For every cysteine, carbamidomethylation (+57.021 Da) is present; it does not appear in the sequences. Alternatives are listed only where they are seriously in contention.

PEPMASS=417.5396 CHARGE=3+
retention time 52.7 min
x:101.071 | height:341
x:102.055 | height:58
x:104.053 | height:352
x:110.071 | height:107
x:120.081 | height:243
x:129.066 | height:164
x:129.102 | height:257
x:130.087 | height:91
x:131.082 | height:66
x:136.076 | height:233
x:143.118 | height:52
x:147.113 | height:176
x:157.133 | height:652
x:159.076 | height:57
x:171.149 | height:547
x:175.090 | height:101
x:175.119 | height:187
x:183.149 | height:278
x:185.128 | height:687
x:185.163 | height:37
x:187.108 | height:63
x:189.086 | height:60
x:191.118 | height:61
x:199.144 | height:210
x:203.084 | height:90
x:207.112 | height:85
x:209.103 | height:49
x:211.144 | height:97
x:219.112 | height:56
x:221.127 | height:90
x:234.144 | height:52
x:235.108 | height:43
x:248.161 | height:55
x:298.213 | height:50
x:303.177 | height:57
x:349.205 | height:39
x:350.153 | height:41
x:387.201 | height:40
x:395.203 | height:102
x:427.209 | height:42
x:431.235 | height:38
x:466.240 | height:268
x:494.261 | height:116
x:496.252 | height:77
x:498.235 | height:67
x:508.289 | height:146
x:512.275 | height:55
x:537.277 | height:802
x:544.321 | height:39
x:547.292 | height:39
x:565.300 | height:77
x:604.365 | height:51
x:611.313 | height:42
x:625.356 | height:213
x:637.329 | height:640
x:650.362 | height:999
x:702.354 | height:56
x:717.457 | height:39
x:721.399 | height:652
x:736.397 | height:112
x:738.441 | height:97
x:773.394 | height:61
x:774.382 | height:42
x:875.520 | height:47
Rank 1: GAMAFAHAPYSK
ID confidence: 99%
Elemental formula: C57H83N15O15S
Monoisotopic mass: 1249.5914 Da
Matched intensity: 24%
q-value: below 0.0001
Peak annotations:
147.113 → y1
234.144 → y2
494.261 → y4
565.300 → y5
702.354 → y6
773.394 → y7
387.201 → y7²⁺
496.252 → y9²⁺
129.066 → b2
129.102 → y1-H2O
130.087 → y1-NH3
547.292 → y5-H2O
101.071 → a2
350.153 → internal-MAF
427.209 → internal-AFAH
104.053 → imm(M)
110.071 → imm(H)
120.081 → imm(F)
136.076 → imm(Y)

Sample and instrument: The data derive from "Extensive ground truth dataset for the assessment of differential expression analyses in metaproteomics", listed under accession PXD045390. Proteolytic enzyme: trypsin. Spectra were recorded on Orbitrap Exploris 480 using HCD fragmentation.